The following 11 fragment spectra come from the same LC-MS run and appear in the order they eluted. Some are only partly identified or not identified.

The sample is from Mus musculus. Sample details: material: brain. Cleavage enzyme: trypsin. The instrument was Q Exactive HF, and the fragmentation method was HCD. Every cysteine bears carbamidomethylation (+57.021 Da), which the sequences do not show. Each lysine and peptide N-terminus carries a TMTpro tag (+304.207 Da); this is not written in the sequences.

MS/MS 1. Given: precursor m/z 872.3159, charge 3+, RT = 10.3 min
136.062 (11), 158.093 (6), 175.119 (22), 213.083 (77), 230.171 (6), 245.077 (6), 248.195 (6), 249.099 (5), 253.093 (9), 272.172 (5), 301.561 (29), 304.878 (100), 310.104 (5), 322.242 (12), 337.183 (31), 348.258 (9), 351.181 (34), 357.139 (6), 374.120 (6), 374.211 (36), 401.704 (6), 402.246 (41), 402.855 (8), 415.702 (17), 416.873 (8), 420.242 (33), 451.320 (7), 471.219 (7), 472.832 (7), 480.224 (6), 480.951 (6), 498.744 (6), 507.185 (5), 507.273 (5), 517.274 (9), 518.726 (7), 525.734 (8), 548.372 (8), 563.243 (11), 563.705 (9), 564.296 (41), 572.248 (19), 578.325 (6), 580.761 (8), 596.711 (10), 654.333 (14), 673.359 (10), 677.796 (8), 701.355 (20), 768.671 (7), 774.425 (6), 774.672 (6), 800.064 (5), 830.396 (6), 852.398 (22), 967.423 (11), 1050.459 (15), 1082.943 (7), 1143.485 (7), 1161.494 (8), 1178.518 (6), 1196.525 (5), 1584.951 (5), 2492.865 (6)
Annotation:
y1: 175.119
y3: 402.246
y4: 517.274
y5: 654.333
b1: 420.242
b2: 507.273
b3: 564.296
b4: 701.355
b4^2+: 351.181
b5: 830.396
b5^2+: 415.702
b6^2+: 480.224
y1-NH3: 158.093
y7-H3PO4: 852.398
y8-H3PO4: 967.423
b6-H2O^2+: 471.219
b8-H3PO4: 1143.485
b8-H3PO4^2+: 572.248
a4: 673.359
Best match: DSGHEES(ph)DQT(ph)DS(ph)EHDVQR
ID confidence: 95%
Runners-up: -
Mods: phosphorylation on S7, phosphorylation on T10 and phosphorylation on S12; From protein: Protocadherin-19 (Pcdh19, Q80TF3); Residues: 906-923

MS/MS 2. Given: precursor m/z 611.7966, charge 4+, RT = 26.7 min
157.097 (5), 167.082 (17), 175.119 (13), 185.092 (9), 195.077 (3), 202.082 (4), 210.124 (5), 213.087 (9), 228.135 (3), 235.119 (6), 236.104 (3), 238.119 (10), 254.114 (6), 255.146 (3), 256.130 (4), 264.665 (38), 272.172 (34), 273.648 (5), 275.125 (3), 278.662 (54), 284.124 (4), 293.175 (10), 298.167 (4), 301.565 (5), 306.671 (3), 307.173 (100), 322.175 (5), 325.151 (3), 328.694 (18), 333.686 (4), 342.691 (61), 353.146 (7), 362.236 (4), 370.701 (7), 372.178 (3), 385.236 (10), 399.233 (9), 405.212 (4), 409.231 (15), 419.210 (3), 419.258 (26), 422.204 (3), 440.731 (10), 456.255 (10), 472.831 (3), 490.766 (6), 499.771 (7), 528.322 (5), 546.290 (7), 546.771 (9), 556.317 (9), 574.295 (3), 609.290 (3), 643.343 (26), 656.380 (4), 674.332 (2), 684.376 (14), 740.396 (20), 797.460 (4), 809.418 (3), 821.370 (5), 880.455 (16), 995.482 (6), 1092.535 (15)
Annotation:
y1: 175.119
y2: 272.172
y3: 409.231
y4: 546.290
y4^2+: 273.648
y5: 643.343
y5^2+: 322.175
y6: 740.396
y6^2+: 370.701
b1: 362.236
b2: 419.258
b3: 556.317
b3^2+: 278.662
b4^2+: 307.173
b5: 684.376
b5^2+: 342.691
b6: 797.460
b6^2+: 399.233
b7^2+: 456.255
b8^2+: 499.771
y2-NH3: 255.146
y7-H3PO4: 809.418
y7-H3PO4^2+: 405.212
y8-H3PO4: 880.455
y8-H3PO4^2+: 440.731
y9-H3PO4: 995.482
y10-H3PO4: 1092.535
y10-H3PO4^2+: 546.771
y13-H3PO4^2+: 674.332
b4-H2O^2+: 298.167
b5-H2O^2+: 333.686
b8-H2O^2+: 490.766
a3: 528.322
a5: 656.380
SP-CO internal: 157.097
SP-H2O internal: 167.082
SP internal: 185.092
NS internal: 202.082
PD internal: 213.087
IN internal: 228.135
PH internal: 235.119
PSA-H2O internal: 238.119
PSA internal: 256.130
HH internal: 275.125
APD internal: 284.124
PHH internal: 372.178
Best match: GGHGAINSPSAPDAS(ph)PPHHPR via the M+1 peak
ID confidence: 99%
Runners-up: -
Mods: phosphorylation on S15; From protein: non-specific serine/threonine protein kinase (Lmtk3, A0A3B2WCD2); Residues: 1287-1307

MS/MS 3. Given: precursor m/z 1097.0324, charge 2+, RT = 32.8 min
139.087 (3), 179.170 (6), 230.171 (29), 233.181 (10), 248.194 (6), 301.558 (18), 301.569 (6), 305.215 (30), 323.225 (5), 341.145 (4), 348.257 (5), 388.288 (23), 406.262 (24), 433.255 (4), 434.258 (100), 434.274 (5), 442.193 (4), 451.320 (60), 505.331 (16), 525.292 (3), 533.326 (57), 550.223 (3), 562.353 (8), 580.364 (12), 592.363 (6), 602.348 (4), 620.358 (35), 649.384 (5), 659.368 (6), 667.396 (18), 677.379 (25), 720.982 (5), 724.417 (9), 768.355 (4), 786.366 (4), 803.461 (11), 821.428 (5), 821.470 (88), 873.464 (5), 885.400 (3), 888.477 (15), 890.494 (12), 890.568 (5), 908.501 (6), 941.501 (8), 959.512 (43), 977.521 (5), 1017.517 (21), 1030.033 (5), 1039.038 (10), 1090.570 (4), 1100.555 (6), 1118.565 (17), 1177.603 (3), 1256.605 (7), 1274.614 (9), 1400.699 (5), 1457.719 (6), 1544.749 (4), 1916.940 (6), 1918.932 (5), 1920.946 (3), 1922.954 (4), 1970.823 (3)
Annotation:
y1: 451.320
y2: 580.364
y3: 667.396
y4: 724.417
y5: 821.470
b1: 434.258
b2: 533.326
b3: 620.358
b4: 677.379
b6: 888.477
b7: 1017.517
b8: 1118.565
y2-H2O: 562.353
y3-H2O: 649.384
y5-H2O: 803.461
y6-H3PO4: 890.494
y7-H3PO4: 977.521
b3-H2O: 602.348
b4-H2O: 659.368
b8-H2O: 1100.555
b10-H3PO4: 1274.614
a1: 406.262
a2: 505.331
a3: 592.363
a8: 1090.570
PNE internal: 341.145
PNET internal: 442.193
tag ion: 305.215
Best match: EVSGPNETSS(ph)PGSEK
ID confidence: 60%
Runners-up: EVSGPNETS(ph)SPGSEK 35%
The peaks do not settle the modification site.
From protein: SRC kinase signaling inhibitor 1 (Srcin1, Q9QWI6); Residues: 1213-1227

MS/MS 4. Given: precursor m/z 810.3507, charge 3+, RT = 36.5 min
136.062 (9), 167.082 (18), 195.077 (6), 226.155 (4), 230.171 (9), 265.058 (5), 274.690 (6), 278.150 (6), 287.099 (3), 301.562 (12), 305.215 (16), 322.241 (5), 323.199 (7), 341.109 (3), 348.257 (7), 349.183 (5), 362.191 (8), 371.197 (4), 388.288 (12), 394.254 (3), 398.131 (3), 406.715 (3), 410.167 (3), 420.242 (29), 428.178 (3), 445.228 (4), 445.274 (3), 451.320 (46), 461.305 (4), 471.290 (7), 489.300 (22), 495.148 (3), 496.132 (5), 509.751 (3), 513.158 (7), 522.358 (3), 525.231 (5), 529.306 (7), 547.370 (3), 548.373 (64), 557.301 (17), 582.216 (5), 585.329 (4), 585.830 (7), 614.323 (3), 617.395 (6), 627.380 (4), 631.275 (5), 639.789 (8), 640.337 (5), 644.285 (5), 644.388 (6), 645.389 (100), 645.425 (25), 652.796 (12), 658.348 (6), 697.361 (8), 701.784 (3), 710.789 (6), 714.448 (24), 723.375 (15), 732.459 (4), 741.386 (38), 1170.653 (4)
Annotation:
y1: 451.320
y2: 548.373
y2^2+: 274.690
y4^2+: 406.715
b1: 420.242
b2: 557.301
b3: 658.348
y3-H3PO4: 617.395
y3-H2O: 697.361
y3-H2O^2+: 349.183
y4-H3PO4: 714.448
b3-H2O: 640.337
b4-H3PO4: 741.386
b4-H3PO4^2+: 371.197
b10-H3PO4^2+: 710.789
a2: 529.306
NGD internal: 287.099
tag ion: 305.215
Best match: DHTT(ph)PS(ph)ENGDVPS(ph)PK
ID confidence: 95%
Runners-up: -
Mods: phosphorylation on T4, phosphorylation on S6 and phosphorylation on S13

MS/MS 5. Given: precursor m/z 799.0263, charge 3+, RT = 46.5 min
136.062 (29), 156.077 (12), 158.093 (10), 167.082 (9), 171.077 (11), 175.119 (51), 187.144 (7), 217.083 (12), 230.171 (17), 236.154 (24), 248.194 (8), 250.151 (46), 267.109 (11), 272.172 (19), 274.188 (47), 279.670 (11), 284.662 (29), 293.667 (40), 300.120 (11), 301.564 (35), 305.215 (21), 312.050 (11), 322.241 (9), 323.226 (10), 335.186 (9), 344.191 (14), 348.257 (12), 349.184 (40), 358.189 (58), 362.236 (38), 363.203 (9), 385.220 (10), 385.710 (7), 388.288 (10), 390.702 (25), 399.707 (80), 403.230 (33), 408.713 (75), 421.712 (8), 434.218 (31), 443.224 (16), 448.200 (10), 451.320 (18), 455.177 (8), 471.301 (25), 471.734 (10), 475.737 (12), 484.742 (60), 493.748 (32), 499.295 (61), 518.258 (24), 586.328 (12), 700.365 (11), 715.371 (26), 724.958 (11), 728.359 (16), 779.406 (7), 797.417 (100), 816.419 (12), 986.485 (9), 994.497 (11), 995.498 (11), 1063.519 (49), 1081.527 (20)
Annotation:
y1: 175.119
y2: 274.188
y3: 403.230
y4: 518.258
y7^2+: 448.200
b1: 362.236
b2: 499.295
b2^2+: 250.151
b3: 586.328
b3^2+: 293.667
b4: 715.371
b4^2+: 358.189
b5: 816.419
b5^2+: 408.713
y1-NH3: 158.093
y3-H2O: 385.220
y6-H3PO4: 700.365
y7-H3PO4: 797.417
b3-H2O^2+: 284.662
b4-H2O^2+: 349.184
b5-H2O^2+: 399.707
b6-H3PO4^2+: 443.224
b7-H3PO4: 986.485
b7-H3PO4^2+: 493.748
a2: 471.301
SE internal: 217.083
tag ion: 305.215
Best match: GHSETS(ph)TLSSQPS(ph)IDEVR via the M+1 peak
ID confidence: 75%
Runners-up: GHSET(ph)STLSSQPS(ph)IDEVR via the M+1 peak 10%; GHSETST(ph)LSSQPS(ph)IDEVR via the M+1 peak 10%
The peaks do not settle the modification site.

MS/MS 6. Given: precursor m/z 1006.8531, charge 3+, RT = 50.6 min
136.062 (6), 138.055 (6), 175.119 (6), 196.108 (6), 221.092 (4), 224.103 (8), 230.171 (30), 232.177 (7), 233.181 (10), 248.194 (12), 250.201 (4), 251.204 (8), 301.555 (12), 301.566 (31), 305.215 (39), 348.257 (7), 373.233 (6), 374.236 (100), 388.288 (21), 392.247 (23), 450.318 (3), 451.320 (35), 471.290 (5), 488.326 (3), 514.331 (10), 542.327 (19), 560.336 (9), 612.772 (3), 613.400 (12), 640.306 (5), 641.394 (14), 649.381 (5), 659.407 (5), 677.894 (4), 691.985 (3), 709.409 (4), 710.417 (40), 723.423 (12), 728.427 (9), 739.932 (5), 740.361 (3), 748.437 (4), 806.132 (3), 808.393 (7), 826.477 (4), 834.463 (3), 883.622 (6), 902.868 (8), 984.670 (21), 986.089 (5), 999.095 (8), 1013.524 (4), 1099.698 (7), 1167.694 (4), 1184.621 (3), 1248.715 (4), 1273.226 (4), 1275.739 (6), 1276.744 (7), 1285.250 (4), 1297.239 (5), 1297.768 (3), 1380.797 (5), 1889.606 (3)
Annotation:
y1: 451.320
y2: 883.622
y3: 984.670
y4: 1099.698
b3: 640.306
y6-H3PO4: 1297.768
y6-H3PO4^2+: 649.381
b2-H3PO4: 471.290
b3-H3PO4: 542.327
b4-H3PO4: 641.394
b5-H3PO4: 728.427
b5-H2O: 808.393
tag ion: 305.215
Best match: S(ph)PAVSPS(ph)KTS(ph)EDTKK
ID confidence: 40%
Runners-up: S(ph)PAVSPSKT(ph)S(ph)EDTKK 35%; S(ph)PAVS(ph)PSKTS(ph)EDTKK 10%; anything else 15%
The peaks do not settle the modification site.
From protein: Beta-adducin (Add2, Q9QYB8); Residues: 614-628

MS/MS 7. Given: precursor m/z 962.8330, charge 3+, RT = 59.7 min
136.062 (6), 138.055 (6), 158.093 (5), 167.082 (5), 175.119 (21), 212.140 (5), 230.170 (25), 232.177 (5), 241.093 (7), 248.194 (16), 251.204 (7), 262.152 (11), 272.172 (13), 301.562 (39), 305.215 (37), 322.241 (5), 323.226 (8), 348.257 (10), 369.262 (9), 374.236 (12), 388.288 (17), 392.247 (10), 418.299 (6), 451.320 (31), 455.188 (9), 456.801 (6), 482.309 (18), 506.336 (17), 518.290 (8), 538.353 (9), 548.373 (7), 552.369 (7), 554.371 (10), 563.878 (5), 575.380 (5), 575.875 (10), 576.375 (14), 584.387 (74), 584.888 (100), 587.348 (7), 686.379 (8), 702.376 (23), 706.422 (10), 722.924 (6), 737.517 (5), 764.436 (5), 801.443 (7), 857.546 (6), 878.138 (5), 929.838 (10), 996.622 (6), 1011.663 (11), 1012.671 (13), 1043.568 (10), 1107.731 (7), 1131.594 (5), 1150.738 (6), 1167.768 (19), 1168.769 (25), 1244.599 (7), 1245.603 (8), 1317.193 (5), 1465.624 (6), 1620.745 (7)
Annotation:
y1: 175.119
y2: 272.172
y4: 482.309
y7: 1167.768
y7^2+: 584.387
y9^2+: 706.422
y1-NH3: 158.093
y7-NH3: 1150.738
y7-NH3^2+: 575.875
b3-H3PO4: 587.348
b4-H3PO4: 702.376
b5-H3PO4: 801.443
b9-H3PO4: 1131.594
tag ion: 305.215
y7-NH3^2+ isotope: 576.375
y7^2+ isotope: 584.888
y7 isotope: 1168.769
Best match: S(ph)NVDVSSGVEDEDPKRPLPR via the M+2 peak
ID confidence: 90%
Runners-up: -
Mods: phosphorylation on S1; From protein: Membrane-associated phosphatidylinositol transfer protein 3 (Pitpnm3, Q3UHE1); Residues: 321-340

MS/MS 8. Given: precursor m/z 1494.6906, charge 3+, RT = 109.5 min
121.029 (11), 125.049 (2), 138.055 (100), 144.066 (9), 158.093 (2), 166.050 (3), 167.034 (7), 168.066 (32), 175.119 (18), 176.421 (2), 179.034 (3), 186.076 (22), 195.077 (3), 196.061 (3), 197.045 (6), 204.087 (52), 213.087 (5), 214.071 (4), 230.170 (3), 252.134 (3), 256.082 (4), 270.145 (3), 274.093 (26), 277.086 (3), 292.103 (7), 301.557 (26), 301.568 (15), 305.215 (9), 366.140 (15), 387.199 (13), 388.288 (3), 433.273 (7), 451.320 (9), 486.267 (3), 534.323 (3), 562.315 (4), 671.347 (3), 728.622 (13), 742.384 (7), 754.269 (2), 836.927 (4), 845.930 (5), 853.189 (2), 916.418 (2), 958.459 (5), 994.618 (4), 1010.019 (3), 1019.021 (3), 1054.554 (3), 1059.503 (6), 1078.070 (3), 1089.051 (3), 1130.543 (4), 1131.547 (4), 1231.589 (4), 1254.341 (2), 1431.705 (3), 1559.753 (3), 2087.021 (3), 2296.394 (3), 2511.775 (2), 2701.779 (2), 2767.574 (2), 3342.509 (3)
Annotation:
y1: 175.119
y3: 387.199
y4: 486.267
y6: 671.347
y7: 742.384
y9: 958.459
y10: 1059.503
y11: 1130.543
y12: 1231.589
y14: 1431.705
y15: 1559.753
b1: 433.273
b2: 562.315
b3: 994.618
y1-NH3: 158.093
a2: 534.323
tag ion: 305.215
y11 isotope: 1131.547
Best match: QEKS(ph)SDASSESVQTVS(ph)QM(ox)EVQSLTATSEAANVPDR via the M+1 peak
ID confidence: 5%
Runners-up: QEKSS(ph)DASSESVQTVS(ph)QM(ox)EVQSLTATSEAANVPDR via the M+1 peak 5%; QEKS(ph)SDASSES(ph)VQTVSQM(ox)EVQSLTATSEAANVPDR via the M+1 peak 5%; QEKSS(ph)DASSES(ph)VQTVSQM(ox)EVQSLTATSEAANVPDR via the M+1 peak 5%; anything else 80%
The peaks do not settle the modification site.

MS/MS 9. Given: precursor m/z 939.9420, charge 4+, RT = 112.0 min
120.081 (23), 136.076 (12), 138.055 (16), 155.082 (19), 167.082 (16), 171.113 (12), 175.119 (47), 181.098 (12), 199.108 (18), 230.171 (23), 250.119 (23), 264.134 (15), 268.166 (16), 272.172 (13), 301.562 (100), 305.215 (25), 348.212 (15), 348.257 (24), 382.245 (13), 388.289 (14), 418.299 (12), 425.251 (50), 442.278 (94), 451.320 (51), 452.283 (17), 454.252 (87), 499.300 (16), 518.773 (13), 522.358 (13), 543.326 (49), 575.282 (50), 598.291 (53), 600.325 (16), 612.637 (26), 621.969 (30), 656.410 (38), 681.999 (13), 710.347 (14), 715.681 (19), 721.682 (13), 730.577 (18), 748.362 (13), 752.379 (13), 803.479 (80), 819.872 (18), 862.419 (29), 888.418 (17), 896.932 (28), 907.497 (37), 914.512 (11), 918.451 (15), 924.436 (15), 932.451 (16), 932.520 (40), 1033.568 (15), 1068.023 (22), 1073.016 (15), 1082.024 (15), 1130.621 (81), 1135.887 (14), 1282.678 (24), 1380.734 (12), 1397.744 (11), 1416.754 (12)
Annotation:
y1: 175.119
y4: 442.278
y5: 543.326
y6: 656.410
y7: 803.479
y8: 932.520
y9: 1033.568
y10: 1130.621
y13^2+: 748.362
b1: 452.283
b3^2+: 348.212
b5: 907.497
b5^2+: 454.252
b6^2+: 518.773
b12^2+: 862.419
b12^3+: 575.282
y4-NH3: 425.251
y8-H2O: 914.512
y11-H3PO4^2+: 600.325
y13-H3PO4: 1397.744
b13-H3PO4^2+: 896.932
b14-H3PO4^2+: 932.451
b17-H3PO4^2+: 1082.024
PG internal: 155.082
GL internal: 171.113
PT-H2O internal: 181.098
PT internal: 199.108
PGL internal: 268.166
imm. F: 120.081
tag ion: 305.215
Best match: FSRPDESSQNRDS(ph)APTTPTS(ph)PTEFLTPGLR via the M+1 peak
ID confidence: 70%
Runners-up: FSRPDES(ph)SQNRDSAPTTPTS(ph)PTEFLTPGLR via the M+1 peak 15%; FSRPDESS(ph)QNRDSAPTTPTS(ph)PTEFLTPGLR via the M+1 peak 10%
The peaks do not settle the modification site.
From protein: Sacsin (Sacs, Q9JLC8); Residues: 4247-4276

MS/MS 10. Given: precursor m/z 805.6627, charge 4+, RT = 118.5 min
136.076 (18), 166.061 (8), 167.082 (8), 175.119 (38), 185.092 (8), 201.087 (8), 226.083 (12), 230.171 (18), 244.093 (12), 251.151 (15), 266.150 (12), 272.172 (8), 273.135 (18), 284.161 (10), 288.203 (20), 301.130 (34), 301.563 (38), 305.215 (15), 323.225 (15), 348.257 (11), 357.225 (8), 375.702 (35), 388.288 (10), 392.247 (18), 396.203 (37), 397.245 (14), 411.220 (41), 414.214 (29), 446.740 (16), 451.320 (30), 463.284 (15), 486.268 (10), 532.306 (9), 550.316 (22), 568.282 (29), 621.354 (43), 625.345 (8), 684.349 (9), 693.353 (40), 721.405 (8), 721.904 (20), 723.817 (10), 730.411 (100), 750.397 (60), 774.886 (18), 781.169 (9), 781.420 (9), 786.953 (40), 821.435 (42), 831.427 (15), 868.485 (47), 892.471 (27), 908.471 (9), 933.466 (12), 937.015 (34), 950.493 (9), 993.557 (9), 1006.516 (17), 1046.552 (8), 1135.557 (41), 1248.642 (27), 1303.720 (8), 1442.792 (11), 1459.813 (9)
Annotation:
y1: 175.119
y2: 288.203
b1: 392.247
b2: 463.284
b3: 550.316
b4: 621.354
b5: 750.397
b6: 821.435
b7: 892.471
b8: 1006.516
b9: 1135.557
b10: 1248.642
b11^2+: 693.353
b12^2+: 774.886
b13^2+: 831.427
y3-H3PO4: 357.225
y4-H3PO4: 486.268
y9-H3PO4: 950.493
y14-H3PO4: 1459.813
y14-H3PO4^2+: 730.411
y15-H3PO4^2+: 786.953
y16-H3PO4^2+: 868.485
y16-H2O^2+: 908.471
y17-H3PO4^2+: 937.015
y18-H3PO4^2+: 993.557
b3-H2O: 532.306
b11-H2O^2+: 684.349
PS-H2O internal: 167.082
PS internal: 185.092
AE internal: 201.087
NE-H2O internal: 226.083
NE internal: 244.093
IH internal: 251.151
PSV-H2O internal: 266.150
HY-CO internal: 273.135
PSV internal: 284.161
HY internal: 301.130
IPSV internal: 397.245
IHY internal: 414.214
imm. Y: 136.076
tag ion: 305.215
Best match: SASAEAANEIHYIPSVLIGGHGRES(ph)LR via the M+1 peak
ID confidence: 95%
Runners-up: -
Mods: phosphorylation on S25; From protein: Astrotactin-1 (Astn1, Q61137); Residues: 192-218

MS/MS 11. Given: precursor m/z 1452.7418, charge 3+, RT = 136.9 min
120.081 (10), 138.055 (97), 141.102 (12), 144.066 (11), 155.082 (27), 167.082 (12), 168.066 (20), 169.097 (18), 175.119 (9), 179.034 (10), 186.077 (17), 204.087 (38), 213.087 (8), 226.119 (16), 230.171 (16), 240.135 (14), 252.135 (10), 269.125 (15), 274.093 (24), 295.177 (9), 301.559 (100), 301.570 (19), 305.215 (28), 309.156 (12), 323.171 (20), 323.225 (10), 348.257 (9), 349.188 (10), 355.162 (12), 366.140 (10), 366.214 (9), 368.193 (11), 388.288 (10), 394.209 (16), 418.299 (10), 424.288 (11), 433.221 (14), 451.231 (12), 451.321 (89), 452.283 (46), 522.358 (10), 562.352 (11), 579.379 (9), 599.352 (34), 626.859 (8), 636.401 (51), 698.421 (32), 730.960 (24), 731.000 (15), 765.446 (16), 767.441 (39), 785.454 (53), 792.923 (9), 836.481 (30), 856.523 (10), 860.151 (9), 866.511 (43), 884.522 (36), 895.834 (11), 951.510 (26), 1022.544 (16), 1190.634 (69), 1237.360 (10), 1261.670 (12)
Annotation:
y1: 451.321
y2: 579.379
y3: 636.401
y4: 765.446
y5: 836.481
y6: 951.510
y7: 1022.544
y9: 1190.634
y10: 1261.670
b1: 452.283
b2: 599.352
b3: 698.421
b4: 785.454
b5: 884.522
y2-NH3: 562.352
b4-H2O: 767.441
b5-H2O: 866.511
a1: 424.288
a5: 856.523
PA-CO internal: 141.102
PG internal: 155.082
PA internal: 169.097
GPA internal: 226.119
PAA internal: 240.135
PGP internal: 252.135
PGN internal: 269.125
GPGP internal: 309.156
PGPA internal: 323.171
PAAD internal: 355.162
VPGN internal: 368.193
PGPAA internal: 394.209
imm. F: 120.081
tag ion: 305.215
Best match: FFVSVPGNVLATLNGSVLDS(ph)PSEGPGPAAPAADAEGQK via the M+1 peak
ID confidence: 30%
Runners-up: FFVSVPGNVLAT(ph)LN(deam)GSVLDSPSEGPGPAAPAADAEGQK 20%; FFVSVPGNVLAT(ph)LNGSVLDSPSEGPGPAAPAADAEGQK via the M+1 peak 15%; FFVSVPGNVLATLNGS(ph)VLDSPSEGPGPAAPAADAEGQK via the M+1 peak 10%; anything else 25%